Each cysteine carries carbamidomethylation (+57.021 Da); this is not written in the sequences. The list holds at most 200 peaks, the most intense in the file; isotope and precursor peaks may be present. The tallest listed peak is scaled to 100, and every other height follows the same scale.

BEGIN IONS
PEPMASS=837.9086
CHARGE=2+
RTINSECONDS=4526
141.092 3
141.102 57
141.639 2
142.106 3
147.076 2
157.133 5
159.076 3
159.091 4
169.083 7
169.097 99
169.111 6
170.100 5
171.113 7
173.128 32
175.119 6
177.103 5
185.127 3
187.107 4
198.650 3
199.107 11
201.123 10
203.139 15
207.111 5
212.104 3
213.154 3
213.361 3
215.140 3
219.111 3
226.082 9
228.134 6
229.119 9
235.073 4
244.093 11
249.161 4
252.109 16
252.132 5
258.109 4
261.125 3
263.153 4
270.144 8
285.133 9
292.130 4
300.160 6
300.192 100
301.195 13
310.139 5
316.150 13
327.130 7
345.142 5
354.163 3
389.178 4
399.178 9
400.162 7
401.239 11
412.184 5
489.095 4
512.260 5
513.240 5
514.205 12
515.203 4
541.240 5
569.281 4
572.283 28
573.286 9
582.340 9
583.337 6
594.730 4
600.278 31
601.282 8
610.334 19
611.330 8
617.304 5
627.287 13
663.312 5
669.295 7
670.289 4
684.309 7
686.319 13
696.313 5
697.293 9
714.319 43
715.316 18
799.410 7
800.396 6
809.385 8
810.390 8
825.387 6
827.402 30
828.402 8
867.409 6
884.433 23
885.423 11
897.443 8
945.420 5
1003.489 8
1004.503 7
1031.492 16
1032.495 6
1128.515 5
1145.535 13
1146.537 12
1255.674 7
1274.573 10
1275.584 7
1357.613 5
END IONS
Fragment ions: internal-PA-CO (141.102), internal-PA-CO 13C (142.106), internal-PA (169.097), internal-PA 13C (170.100), internal-LG (171.113), a2 (173.128), y2-H2O (185.127), internal-TP (199.107), b2 (201.123), y2 (203.139), internal-NE-H2O (226.082), internal-NL (228.134), internal-ID (229.119), internal-NE (244.093), internal-HN (252.109), internal-TPA-H2O (252.132), internal-TPA (270.144), internal-FH (285.133), y3 (300.192), y3 13C (301.195), b3 (316.150), internal-NET-H2O (327.130), internal-NET (345.142), internal-FHN (399.178), internal-DFH (400.162), y4 (401.239), internal-FHNL (512.260), internal-IDFH (513.240), internal-DFHN (514.205), a5 (572.283), a5 13C (573.286), b5 (600.278), b5 13C (601.282), b6-H2O (696.313), b6-NH3 (697.293), b6 (714.319), b6 13C (715.316), a7 (799.410), b7-H2O (809.385), b7-H2O 13C (810.390), b7 (827.402), b7 13C (828.402), b8 (884.433), b9 (1031.492), b9 13C (1032.495), b10-NH3 (1128.515), b10 (1145.535), b10 13C (1146.537), b11 (1274.573), b11 13C (1275.584), b12-H2O (1357.613)
Best hit: SIDFHNLGFNETPAL
Conf.: 99%
Calculated mass: 1673.8049 Da
Bonds covered: 11 of 14
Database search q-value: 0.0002
Measured neutral mass: 1673.803 Da
Specificity: one end was not made by the enzyme
Order not fixed by the main ion series: S1-I2, F4-H5, A14-L15

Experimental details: Source organism: Madurella mycetomatis. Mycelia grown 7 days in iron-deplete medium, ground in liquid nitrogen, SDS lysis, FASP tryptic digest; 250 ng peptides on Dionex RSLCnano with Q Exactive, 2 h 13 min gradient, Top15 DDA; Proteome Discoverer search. The sample: strain: MM55; material: mycelia; treatment: iron limitation; time: 7 days; medium: iron-deplete yeast nitrogen base with glucose and glutamine, pH 6.5; extract: SDS lysate, FASP tryptic digest. enzyme=trypsin. Instrument used: Q Exactive. Fragmentation used: HCD.